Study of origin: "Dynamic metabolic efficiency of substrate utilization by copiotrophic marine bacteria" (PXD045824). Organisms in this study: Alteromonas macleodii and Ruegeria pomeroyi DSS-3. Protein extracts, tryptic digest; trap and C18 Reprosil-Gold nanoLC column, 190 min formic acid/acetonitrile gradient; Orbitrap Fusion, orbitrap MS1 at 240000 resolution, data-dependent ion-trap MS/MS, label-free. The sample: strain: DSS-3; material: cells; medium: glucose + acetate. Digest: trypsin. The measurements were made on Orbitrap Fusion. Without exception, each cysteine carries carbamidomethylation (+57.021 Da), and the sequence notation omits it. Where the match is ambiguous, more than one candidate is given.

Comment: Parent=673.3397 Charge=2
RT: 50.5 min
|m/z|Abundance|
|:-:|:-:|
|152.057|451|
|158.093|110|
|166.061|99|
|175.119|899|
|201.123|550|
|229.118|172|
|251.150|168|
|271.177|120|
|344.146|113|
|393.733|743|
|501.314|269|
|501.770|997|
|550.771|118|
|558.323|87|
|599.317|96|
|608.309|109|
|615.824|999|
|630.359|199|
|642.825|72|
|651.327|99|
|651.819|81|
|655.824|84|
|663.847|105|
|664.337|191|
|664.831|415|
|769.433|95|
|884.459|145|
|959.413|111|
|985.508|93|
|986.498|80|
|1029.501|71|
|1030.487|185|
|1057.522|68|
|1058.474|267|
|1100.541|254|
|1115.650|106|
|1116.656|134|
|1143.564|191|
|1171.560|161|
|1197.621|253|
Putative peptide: DLDTDREGGVIR
How sure: 99%
Modifications: none | Mass error: +1.1 ppm | Share of listed intensity explained: 77% | Cleavages seen: 9 of 11 | From protein: Dihydroxy-acid dehydratase (ilvD, Q5LN98) | Position in protein: 400-411 | Stretches of unproven order: T4-D5
Fragment annotation: 158.093: y1-NH3 | 175.119: y1 | 201.123: a2 | 229.118: b2 | 271.177: y2-NH3 | 344.146: b3 | 393.733: y7++ | 501.314: y5 | 501.770: y9++ | 550.771: y10-NH3++ | 615.824: y11++ | 630.359: y6 | 664.337: p-H2O++ | 664.831: p-NH3++ | 769.433: y7-NH3 | 884.459: y8-NH3 | 959.413: b9 | 985.508: y9-NH3 | 1030.487: a10 | 1058.474: b10 | 1100.541: y10-NH3 | 1143.564: a11 | 1171.560: b11